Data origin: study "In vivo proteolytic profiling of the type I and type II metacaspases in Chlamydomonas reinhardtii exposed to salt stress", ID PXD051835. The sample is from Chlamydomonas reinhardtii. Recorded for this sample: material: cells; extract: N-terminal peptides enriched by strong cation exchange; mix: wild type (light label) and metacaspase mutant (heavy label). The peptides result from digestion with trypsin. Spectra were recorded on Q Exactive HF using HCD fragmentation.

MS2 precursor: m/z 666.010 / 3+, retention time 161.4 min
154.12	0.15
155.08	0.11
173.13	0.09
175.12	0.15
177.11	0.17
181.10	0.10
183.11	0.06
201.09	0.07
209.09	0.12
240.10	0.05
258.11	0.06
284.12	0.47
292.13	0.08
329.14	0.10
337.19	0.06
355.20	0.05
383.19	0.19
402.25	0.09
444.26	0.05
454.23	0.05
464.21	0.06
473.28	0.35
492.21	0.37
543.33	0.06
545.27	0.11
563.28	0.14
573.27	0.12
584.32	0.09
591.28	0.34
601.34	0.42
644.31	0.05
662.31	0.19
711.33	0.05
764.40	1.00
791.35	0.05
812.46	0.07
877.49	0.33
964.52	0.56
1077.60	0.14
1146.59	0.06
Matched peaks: 175.12 y1 +R, 402.25 y3 +NL, 473.28 y4 +A, 601.34 y5 +Q, 764.40 y6 +Y, 877.49 y7 +I, 964.52 y8 +S, 1077.60 y9 +L, 209.09 b2 +(pyro)-QP, 492.21 b5 +GPE, 591.28 b6 +V, 662.31 b7 +A, 791.35 b8 +E, 584.32 y5-NH3, 573.27 b6-H2O, 644.31 b7-H2O, 181.10 a2, 464.21 a5, 563.28 a6, 155.08 int(PG), 201.09 int(AE), 240.10 int(EQ-H2O), 258.11 int(EQ), 284.12 int(GPE), 292.13 int(YQ), 329.14 int(AEQ), 383.19 int(GPEV)
Likeliest peptide: (pyro)-QPGPEVAEQLSIYQANLR
Confidence in the match: very high, 99%
Formula: C88H138N24O29; Calculated monoisotopic mass: 1995.0062 Da; Bond coverage: 13 of 17; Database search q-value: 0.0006; Precursor neutral mass: 1995.008 Da; Order not fixed by the main ion series: Q1-P2, G3-E5, N16-L17